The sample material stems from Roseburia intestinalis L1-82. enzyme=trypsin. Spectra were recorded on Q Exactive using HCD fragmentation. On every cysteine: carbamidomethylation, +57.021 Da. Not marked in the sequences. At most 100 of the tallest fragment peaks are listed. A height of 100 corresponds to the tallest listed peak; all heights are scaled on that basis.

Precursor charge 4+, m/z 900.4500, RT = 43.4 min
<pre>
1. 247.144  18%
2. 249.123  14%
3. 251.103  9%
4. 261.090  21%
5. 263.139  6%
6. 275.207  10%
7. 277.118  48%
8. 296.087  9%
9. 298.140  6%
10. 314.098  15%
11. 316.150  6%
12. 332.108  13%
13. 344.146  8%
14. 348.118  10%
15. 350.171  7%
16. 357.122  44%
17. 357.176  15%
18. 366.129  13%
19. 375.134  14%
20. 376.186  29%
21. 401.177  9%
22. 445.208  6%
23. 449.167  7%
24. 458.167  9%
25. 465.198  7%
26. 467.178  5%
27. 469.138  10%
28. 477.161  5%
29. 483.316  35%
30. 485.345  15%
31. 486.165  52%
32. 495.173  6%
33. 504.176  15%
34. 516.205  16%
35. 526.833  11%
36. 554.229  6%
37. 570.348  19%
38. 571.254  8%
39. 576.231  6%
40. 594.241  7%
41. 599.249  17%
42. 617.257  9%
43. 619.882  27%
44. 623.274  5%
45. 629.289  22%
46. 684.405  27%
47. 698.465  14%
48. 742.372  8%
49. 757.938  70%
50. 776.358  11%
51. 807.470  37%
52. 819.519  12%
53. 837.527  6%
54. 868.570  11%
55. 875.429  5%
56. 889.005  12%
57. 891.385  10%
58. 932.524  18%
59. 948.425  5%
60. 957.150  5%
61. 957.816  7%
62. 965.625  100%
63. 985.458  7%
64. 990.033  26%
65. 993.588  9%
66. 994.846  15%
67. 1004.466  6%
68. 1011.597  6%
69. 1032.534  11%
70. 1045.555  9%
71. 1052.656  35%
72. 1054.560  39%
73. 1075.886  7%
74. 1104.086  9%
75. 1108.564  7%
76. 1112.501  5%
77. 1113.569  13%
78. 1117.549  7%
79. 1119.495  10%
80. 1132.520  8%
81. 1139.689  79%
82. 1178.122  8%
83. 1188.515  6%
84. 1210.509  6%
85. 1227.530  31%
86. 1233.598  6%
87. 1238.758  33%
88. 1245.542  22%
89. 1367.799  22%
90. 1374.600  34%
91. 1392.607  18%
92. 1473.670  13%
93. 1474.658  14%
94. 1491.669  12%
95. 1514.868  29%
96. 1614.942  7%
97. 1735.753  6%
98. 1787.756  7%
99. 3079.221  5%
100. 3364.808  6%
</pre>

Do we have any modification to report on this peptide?
None.

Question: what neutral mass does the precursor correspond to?
3597.771 Da [(m/z − 1.00728) × 4].

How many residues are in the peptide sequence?
Residues: 31.

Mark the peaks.
275.207 y2, 485.345 y4, 698.465 y6, 868.570 y8, 965.625 y9, 483.316 y9++, 1052.656 y10, 526.833 y10++, 1139.689 y11, 570.348 y11++, 1238.758 y12, 619.882 y12++, 1367.799 y13, 684.405 y13++, 1514.868 y14, 757.938 y14++, 807.470 y15++, 889.005 y16++, 932.524 y17++, 990.033 y18++, 1054.560 y19++, 1104.086 y20++, 957.150 y25+++, 994.846 y26+++, 1032.534 y27+++, 1113.569 y29+++, 261.090 b2, 375.134 b3, 504.176 b4, 617.257 b5, 1245.542 b10, 623.274 b10++, 1392.607 b11, 1491.669 b12, 1735.753 b14, 1045.555 y19-H2O++, 357.122 b3-H2O, 486.165 b4-H2O, 599.249 b5-H2O, 1112.501 b9-H2O, 1227.530 b10-H2O, 1374.600 b11-H2O, 1473.670 b12-H2O, 1474.658 b12-NH3, 247.144 internal-FV, 249.123 internal-FE-CO, 251.103 internal-SY, 263.139 internal-YV, 277.118 internal-FE, 298.140 internal-EVS-H2O, 314.098 internal-EDS-H2O, 316.150 internal-EVS, 332.108 internal-EDS, 344.146 internal-VED, 348.118 internal-DSY-H2O, 350.171 internal-SYV, 357.176 internal-NEI, 366.129 internal-DSY, 376.186 internal-FVE, 401.177 internal-DRE, 465.198 internal-DSYV, 495.173 internal-EDSY, 516.205 internal-DRED

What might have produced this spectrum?
1. EMNEILDREDFVEDSYVFEVSSPGLGRPLKK (very high)

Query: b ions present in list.
b2, b3, b4, b5, b10, b11, b12 and b14.

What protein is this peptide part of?
Ribosome maturation factor RimP (rimP, A0AAQ2Z7G6), residues 61 to 91.